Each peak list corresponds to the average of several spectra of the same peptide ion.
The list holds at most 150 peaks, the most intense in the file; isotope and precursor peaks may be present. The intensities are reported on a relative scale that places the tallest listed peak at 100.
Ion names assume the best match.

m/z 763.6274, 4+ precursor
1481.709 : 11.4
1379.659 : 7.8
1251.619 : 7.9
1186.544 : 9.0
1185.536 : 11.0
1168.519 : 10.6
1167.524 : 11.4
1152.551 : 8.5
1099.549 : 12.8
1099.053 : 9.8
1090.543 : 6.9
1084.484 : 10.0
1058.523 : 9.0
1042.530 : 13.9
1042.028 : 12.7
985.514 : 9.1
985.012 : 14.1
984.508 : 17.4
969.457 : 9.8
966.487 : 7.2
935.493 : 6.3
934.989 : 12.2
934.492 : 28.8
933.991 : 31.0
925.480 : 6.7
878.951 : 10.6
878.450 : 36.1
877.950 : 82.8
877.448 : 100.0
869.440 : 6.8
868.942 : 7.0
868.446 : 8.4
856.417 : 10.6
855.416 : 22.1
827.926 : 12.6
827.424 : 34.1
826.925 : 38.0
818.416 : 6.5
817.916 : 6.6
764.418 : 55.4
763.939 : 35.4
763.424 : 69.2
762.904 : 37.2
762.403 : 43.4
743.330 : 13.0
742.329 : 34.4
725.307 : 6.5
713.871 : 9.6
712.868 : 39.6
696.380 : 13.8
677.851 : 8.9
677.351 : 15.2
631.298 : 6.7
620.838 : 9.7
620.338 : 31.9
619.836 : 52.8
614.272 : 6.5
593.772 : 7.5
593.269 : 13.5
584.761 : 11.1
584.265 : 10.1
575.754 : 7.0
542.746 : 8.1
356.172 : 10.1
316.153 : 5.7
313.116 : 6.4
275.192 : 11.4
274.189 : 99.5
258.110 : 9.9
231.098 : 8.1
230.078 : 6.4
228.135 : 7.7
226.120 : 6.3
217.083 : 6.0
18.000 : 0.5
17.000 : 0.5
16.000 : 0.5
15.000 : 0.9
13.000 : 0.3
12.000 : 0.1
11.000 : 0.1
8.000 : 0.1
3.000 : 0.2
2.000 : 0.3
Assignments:
274.189 → y2 +VR
696.380 → y6
619.836 → y11^2+
677.351 → y12^2+ +D
712.868 → y13^2+ +A
826.925 → y15^2+ +EV
877.448 → y16^2+ +T
933.991 → y17^2+ +L
984.508 → y18^2+ +T
1042.028 → y19^2+ +D
1099.053 → y20^2+ +N
356.172 → b3 +FAH
614.272 → b6 +SNG
742.329 → b7 +Q
855.416 → b8 +L
969.457 → b9 +N
1084.484 → b10 +D
542.746 → b10^2+
1185.536 → b11 +T
593.269 → b11^2+
817.916 → y15-H2O^2+
868.446 → y16-H2O^2+
925.480 → y17-NH3^2+
1090.543 → y20-NH3^2+
725.307 → b7-NH3
1167.524 → b11-H2O
584.265 → b11-H2O^2+
584.761 → b11-NH3^2+
827.424 → a8
217.083 → internal-DT
228.135 → internal-LN
230.078 → internal-ND
231.098 → internal-TE
275.192 → y2 isotope
593.772 → b11^2+ isotope
620.338 → y11^2+ isotope
620.838 → y11^2+ 2nd isotope
677.851 → y12^2+ isotope
743.330 → b7 isotope
818.416 → y15-H2O^2+ isotope
856.417 → b8 isotope
868.942 → y16-H2O^2+ isotope
869.440 → y16-H2O^2+ 2nd isotope
877.950 → y16^2+ isotope
878.450 → y16^2+ 2nd isotope
878.951 → y16^2+ 3rd isotope
934.492 → y17^2+ isotope
934.989 → y17^2+ 2nd isotope
935.493 → y17^2+ 3rd isotope
985.012 → y18^2+ isotope
985.514 → y18^2+ 2nd isotope
1042.530 → y19^2+ isotope
1099.549 → y20^2+ isotope
1168.519 → b11-H2O isotope
1186.544 → b11 isotope
Peptide: FAHSNGQLNDTLTEVADGTLRDLGHDVR
Assignment confidence: 99%
Formula: C128H203N41O46
Matched intensity: 74%
Protein: NADPH:quinone oxidoreductase MdaB (mdaB, P0AEY5)
Residues: 13-40
Protein's organism: Escherichia coli

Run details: Species: Escherichia coli. The technique used to fragment the peptides was HCD.